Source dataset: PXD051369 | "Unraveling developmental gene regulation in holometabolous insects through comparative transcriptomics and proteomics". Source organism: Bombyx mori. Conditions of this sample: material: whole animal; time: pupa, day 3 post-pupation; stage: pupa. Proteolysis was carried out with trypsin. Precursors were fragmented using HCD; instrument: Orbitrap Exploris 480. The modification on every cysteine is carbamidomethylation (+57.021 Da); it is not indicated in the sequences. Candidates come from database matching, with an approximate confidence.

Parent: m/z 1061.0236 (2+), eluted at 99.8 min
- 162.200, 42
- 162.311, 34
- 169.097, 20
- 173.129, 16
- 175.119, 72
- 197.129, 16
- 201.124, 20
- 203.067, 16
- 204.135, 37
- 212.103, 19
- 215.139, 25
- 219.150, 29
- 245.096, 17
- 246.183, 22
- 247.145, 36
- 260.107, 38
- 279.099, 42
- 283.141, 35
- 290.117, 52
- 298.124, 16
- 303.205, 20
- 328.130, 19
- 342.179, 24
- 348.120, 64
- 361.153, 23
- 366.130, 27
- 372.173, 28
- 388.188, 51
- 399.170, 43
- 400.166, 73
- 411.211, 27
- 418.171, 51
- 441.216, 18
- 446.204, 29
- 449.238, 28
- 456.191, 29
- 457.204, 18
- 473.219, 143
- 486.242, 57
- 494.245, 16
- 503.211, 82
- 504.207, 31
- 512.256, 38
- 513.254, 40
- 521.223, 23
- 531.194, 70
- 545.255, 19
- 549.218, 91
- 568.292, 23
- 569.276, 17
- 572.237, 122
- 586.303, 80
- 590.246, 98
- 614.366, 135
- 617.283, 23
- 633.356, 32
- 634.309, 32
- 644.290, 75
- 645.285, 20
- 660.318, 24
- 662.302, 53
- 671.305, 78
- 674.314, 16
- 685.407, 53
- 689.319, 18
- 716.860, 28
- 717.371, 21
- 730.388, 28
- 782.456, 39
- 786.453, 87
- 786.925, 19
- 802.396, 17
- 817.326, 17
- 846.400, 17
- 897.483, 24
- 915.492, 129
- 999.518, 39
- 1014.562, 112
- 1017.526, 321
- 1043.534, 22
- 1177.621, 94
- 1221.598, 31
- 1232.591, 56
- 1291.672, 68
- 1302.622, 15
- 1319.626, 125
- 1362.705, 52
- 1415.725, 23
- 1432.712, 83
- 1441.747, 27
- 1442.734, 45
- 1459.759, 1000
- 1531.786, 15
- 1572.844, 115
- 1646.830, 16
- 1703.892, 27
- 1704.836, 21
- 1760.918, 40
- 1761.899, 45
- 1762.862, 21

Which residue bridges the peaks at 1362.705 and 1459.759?
The residue mass of proline (P) is 97.053, which matches the gap of 97.054.

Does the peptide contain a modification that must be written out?
No, nothing to report.

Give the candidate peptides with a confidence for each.
TGMAGMLPANYVETAPASALR
Confidence: 99%
Close rivals: n/a

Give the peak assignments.
y14 (1459.76) | y6 (614.37) | y9 (915.49) | y15 (1572.84) | y10 (1014.56) | y11 (1177.62) | b6 (549.22) | y8 (786.45) | b7-H2O (644.29) | b5-H2O (400.17) | y1 (175.12) | y12 (1291.67) | b7 (662.30) | y7 (685.41) | b3 (290.12) | y13 (1362.71) | b5 (418.17) | y14-NH3 (1442.73) | y17 (1760.92) | internal GMA (260.11) | internal PAN (283.14) | a7 (634.31) | internal PANY (446.20) | y14²⁺ (730.39) | y14-H2O (1441.75) | y16 (1703.89) | y9-H2O (897.48) | a6 (521.22) | b4 (361.15) | internal PA (169.10) | y15²⁺ (786.93) | internal PANYVE (674.31)

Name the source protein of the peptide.
Lasp (G8GE18), residues 432 to 452 (other genes whose proteins hold it: 1).